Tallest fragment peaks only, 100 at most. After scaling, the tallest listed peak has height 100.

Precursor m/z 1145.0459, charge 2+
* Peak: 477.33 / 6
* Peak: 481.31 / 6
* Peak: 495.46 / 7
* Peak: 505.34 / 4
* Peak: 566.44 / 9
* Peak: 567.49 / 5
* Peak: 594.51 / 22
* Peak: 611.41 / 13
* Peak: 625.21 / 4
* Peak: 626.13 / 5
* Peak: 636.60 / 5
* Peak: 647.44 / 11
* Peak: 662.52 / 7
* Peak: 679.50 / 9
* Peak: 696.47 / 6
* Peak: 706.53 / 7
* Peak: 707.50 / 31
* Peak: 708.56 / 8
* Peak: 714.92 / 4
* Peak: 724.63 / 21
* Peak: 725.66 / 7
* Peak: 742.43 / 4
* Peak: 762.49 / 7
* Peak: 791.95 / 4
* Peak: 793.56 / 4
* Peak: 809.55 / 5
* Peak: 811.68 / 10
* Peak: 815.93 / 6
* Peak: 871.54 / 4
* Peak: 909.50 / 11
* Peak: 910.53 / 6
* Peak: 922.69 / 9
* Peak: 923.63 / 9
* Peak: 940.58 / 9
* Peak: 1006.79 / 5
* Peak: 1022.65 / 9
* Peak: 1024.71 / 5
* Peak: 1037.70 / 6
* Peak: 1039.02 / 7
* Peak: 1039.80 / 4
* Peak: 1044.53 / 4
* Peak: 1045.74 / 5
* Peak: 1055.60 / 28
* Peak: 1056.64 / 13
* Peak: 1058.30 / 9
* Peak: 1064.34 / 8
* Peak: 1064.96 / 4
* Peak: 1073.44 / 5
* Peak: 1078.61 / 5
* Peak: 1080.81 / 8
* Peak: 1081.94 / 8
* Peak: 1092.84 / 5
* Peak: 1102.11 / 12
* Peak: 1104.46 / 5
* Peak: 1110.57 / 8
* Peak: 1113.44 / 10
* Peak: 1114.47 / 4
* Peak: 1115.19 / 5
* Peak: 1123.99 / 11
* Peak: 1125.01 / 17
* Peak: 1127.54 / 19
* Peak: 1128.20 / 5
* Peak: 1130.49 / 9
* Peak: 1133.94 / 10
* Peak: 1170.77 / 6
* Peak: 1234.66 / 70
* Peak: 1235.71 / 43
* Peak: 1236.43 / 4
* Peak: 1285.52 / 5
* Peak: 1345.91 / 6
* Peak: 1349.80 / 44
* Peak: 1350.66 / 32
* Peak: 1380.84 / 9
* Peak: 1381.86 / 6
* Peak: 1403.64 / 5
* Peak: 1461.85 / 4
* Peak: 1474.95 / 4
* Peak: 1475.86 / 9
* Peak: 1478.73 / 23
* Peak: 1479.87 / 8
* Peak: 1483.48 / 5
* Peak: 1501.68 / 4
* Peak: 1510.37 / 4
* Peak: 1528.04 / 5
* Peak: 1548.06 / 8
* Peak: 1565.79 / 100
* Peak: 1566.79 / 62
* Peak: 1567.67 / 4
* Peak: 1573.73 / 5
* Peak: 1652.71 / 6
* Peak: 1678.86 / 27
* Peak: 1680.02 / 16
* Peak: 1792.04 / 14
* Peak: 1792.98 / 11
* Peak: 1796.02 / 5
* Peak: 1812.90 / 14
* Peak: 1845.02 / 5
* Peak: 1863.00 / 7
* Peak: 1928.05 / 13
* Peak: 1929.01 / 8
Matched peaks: {"1565.79": "y(14)", "1234.66": "y(11)", "1566.79": "y(14) M+1", "1349.80": "y(12)", "1235.71": "y(11) M+1", "1350.66": "y(12) M+1", "707.50": "b(8)-NH3", "1055.60": "b(11)", "1678.86": "y(15)", "1478.73": "y(13)", "594.51": "b(7)-NH3", "724.63": "b(8)", "1680.02": "y(15) M+1", "1792.04": "y(16)", "1812.90": "b(18)", "1056.64": "b(11) M+1", "1928.05": "b(19)", "611.41": "b(7)", "1792.98": "y(16) M+1", "909.50": "y(8)", "647.44": "y(6)", "811.68": "b(9)", "1380.84": "b(14)", "940.58": "b(10)", "923.63": "b(10)-NH3", "1022.65": "y(9)", "922.69": "b(10)-H2O", "1479.87": "y(13) M+1", "1929.01": "b(19) M+1", "708.56": "b(8)-NH3 M+1", "762.49": "y(7)", "1863.00": "y(17)", "706.53": "b(8)-H2O", "725.66": "b(8) M+1", "1037.70": "b(11)-H2O", "696.47": "a(8)", "481.31": "b(6)-NH3", "910.53": "y(8) M+1", "477.33": "y(4)", "1381.86": "b(14) M+1", "1796.02": "b(18)-NH3", "1845.02": "y(17)-H2O", "1045.74": "y(19) 2+", "793.56": "b(9)-H2O"}
Possible peptides: {"GAANLALISEDPDLM[Oxidation]DGIDSQK": 0.99}
Modified residues: oxidation on M15; Chemical formula: C95H157N25O38S; Calculated monoisotopic mass: 2288.0842 Da; Error: -3.0 ppm; Intensity explained: 68%; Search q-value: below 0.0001; Protein: Aminopeptidase PepS (pepS, A0A0H3K9D2); Neutral mass: 2288.077 Da; Order taken from the database: G1-A3, N4-L5, P12-D13, G17-I18, S20-K22

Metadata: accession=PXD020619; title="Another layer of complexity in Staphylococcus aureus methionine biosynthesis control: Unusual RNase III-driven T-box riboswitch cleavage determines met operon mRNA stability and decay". Species: Staphylococcus aureus subsp. aureus str. Newman. Sample conditions: strain: Newman; material: cells; medium: chemically defined medium without methionine; treatment: methionine addition after methionine deprivation; dose: 10 mM methionine; time: 60 min after methionine addition; method: Orbitrap Elite, label-free. Proteins were digested with trypsin. Note that fragmentation was by CID. Fragment m/z values are accurate only to about 0.5.